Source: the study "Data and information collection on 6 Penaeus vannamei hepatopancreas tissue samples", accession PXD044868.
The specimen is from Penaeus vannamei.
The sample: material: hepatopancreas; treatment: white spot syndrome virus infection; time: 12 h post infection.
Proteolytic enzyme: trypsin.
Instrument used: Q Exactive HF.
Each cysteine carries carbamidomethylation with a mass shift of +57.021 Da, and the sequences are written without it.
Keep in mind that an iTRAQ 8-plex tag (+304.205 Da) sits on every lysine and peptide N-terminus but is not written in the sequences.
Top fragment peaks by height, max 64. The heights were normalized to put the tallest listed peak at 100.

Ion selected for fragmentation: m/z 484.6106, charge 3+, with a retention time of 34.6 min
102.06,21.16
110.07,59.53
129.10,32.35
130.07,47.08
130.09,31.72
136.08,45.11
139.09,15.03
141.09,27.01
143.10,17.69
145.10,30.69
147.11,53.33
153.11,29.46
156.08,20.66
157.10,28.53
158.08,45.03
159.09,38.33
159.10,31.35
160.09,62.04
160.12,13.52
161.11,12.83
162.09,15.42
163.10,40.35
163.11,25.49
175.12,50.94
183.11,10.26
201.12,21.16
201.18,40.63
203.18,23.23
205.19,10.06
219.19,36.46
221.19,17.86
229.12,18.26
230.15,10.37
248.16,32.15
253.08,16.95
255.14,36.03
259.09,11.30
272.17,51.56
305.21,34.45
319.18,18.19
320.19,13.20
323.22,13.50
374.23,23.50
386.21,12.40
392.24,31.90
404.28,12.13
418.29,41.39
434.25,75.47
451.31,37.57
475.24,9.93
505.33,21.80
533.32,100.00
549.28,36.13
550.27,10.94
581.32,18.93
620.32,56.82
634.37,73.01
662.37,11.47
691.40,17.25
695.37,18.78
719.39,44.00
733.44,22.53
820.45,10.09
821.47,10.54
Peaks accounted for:
175.12 → y1 +R
272.17 → y2 +P
386.21 → y3 +N
549.28 → y4 +Y
620.32 → y5 +A
719.39 → y6 +V
392.24 → b1 +S
505.33 → b2 +I
634.37 → b3 +E
733.44 → b4 +V
255.14 → y2-NH3
102.06 → E immonium
136.08 → Y immonium
Assignment: SIEVVAYNPR - secure, 99%
Formula: C58[13C]7H106N17[15N]O19; Precursor mass error: +0.9 ppm; Matched intensity: 26%; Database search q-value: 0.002; Protein's organism: Penaeus vannamei; Observed mass: 1450.810 Da; Order not fixed by the main ion series: none